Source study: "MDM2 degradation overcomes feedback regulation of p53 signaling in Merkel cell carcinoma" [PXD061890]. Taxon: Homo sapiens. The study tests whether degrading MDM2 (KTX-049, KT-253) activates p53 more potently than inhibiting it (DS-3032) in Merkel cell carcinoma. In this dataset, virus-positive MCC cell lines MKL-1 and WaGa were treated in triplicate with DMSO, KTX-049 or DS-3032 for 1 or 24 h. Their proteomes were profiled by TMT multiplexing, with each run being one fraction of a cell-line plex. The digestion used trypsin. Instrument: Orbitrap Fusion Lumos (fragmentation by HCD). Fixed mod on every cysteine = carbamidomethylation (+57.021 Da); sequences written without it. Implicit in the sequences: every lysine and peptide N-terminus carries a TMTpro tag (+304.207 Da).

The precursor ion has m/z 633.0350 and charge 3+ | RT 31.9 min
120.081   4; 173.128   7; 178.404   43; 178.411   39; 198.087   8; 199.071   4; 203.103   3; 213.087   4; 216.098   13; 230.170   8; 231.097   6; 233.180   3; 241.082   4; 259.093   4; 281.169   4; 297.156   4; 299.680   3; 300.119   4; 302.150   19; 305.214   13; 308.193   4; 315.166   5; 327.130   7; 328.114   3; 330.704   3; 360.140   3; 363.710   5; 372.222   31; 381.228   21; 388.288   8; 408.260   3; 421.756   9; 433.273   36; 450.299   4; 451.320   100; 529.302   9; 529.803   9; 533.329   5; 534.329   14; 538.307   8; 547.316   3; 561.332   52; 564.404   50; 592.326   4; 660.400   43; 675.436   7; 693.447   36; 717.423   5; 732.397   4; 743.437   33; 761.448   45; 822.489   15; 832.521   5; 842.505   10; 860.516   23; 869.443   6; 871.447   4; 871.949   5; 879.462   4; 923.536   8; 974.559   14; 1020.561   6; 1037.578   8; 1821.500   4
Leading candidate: QQVTVNTEELK
Est. probability: 0.99
Other contenders: nothing close
Mods: only the fixed ones
Calculated mass: 1896.0813 Da
Explained intensity: 64%
Backbone bonds with an ion: 10 of 10
Residues whose order the peaks leave open: none
Peaks accounted for: internal NT-18 198.087, internal TE-28 203.103, internal TE-18 213.087, internal NT 216.098, internal TE 231.097, internal EE-18 241.082, internal EE 259.093, internal TVN-18 297.156, tag ion 305.214, internal TVN 315.166, internal TEE 360.140, b1 433.273, y1 451.320, b2 561.332, y2 564.404, b3 660.400, y3-18 675.436, y3 693.447, b4-18 743.437, b4 761.448, y4 822.489, a5 832.521, b5-18 842.505, b5 860.516, y5 923.536, b6 974.559, y6-17 1020.561, y6 1037.578